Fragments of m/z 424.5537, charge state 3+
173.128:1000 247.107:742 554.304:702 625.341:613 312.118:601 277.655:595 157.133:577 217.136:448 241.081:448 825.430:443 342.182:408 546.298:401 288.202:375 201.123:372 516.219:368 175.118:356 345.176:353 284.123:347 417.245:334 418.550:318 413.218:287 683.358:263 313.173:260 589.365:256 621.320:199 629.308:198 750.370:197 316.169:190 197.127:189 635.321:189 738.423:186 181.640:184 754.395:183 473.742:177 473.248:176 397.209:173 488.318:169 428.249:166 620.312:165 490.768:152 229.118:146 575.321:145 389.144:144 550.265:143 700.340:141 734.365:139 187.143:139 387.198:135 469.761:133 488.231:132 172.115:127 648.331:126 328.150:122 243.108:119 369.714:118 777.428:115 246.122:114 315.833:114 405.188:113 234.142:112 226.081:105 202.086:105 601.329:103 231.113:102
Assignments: [(175.118, "y1 +R"), (288.202, "y2 +L"), (417.245, "y3 +E"), (554.304, "y4 +H"), (277.655, "y4^2"), (625.341, "y5 +A"), (313.173, "y5^2"), (738.423, "y6 +L"), (369.714, "y6^2"), (490.768, "y8^2 +NQ"), (389.144, "b3-17"), (516.219, "b4-18"), (629.308, "b5-18"), (700.340, "b6-18"), (418.550, "precursor-18^3")]
Best hit: QYNQLAHELR
Match confidence: 0.99
Modified residues: none; Cleavages seen: 7 of 9; Protein's organism: Saccharomyces cerevisiae

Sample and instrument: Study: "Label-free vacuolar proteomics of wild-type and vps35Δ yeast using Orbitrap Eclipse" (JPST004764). The sample analysed here came from Saccharomyces cerevisiae. Recorded for this sample: strain: BY4741; material: isolated vacuoles; genotype: vps35 deletion; time: stationary phase. Peptides were produced with trypsin as the protease. Spectra were recorded on Orbitrap Eclipse using HCD fragmentation.